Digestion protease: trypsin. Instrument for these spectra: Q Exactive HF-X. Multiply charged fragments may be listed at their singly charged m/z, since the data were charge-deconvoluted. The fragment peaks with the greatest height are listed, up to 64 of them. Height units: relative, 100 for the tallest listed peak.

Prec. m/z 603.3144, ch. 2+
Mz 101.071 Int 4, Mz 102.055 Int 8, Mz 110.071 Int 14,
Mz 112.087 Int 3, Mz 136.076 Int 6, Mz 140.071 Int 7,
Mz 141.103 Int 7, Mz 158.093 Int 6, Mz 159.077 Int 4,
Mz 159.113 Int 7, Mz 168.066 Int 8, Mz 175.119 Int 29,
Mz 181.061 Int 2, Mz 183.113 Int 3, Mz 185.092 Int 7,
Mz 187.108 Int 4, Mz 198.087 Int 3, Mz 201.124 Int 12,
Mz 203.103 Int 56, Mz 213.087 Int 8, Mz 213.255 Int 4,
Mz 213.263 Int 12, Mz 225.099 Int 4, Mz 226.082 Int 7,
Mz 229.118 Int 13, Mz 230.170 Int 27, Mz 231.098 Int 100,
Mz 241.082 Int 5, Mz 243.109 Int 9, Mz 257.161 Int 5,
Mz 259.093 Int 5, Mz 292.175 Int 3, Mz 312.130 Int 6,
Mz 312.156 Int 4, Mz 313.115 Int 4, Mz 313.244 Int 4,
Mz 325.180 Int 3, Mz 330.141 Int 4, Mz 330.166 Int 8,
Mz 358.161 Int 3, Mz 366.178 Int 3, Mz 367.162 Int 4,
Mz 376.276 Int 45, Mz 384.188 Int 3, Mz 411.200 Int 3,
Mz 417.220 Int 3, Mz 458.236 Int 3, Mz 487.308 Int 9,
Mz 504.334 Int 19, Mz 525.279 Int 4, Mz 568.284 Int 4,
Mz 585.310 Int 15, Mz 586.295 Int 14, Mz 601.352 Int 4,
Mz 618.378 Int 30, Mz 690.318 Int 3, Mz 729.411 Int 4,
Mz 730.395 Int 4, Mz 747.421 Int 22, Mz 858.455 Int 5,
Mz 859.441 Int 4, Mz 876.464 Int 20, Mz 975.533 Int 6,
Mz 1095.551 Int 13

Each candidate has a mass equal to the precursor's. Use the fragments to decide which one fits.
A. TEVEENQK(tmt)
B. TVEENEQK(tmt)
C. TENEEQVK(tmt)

Candidate A. b and y ions that find a matching peak: 8 for A, 6 for B and 3 for C.

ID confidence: near certain, 99%
Ions assigned: imm Q (101.071); imm E (102.055); internal EV-CO (201.124); a2 (203.103); b2-H2O (213.087); internal EV (229.118); tag ion (230.170); b2 (231.098); internal EE-H2O (241.082); internal NQ (243.109); internal EE (259.093); b3-H2O (312.156); b3 (330.166); internal EVE (358.161); y1 (376.276); y2-NH3 (487.308); y2 (504.334); y3-NH3 (601.352); y3 (618.378); y4-H2O (729.411); y4-NH3 (730.395); y4 (747.421); y5-H2O (858.455); y5-NH3 (859.441); y5 (876.464); y6 (975.533)